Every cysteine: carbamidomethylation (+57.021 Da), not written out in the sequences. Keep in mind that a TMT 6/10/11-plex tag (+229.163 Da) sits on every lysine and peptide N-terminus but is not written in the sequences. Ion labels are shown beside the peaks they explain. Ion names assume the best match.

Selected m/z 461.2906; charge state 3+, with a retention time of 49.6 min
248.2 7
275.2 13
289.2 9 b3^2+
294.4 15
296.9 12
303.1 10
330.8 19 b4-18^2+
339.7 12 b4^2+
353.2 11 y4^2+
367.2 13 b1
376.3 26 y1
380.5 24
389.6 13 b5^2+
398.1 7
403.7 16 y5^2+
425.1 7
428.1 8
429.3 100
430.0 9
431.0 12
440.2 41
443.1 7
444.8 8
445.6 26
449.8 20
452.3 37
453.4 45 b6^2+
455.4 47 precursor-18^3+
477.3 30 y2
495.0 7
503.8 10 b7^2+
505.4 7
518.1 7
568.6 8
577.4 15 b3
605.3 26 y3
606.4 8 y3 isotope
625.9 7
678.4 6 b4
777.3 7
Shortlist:
- HPITVQTK | secure, 99%
Modified residues: only the fixed ones | Theoretical neutral mass: 1380.8495 Da | Share of listed intensity explained: 43% | Bonds covered: 6 of 7 | Protein match: Tyrosine-protein phosphatase non-receptor type 11 (PAPYR_9322, A0ABQ8UDE4) | Location: 384-391

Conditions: Sample from Paratrimastix pyriformis. Sample details: material: cells; tmt channels: differential centrifugation subcellular fractions (LOPIT). Protein digestion was performed with trypsin. MS/MS on Orbitrap Fusion, fragmentation by CID. MS2 resolution: low (0.5 m/z tolerance).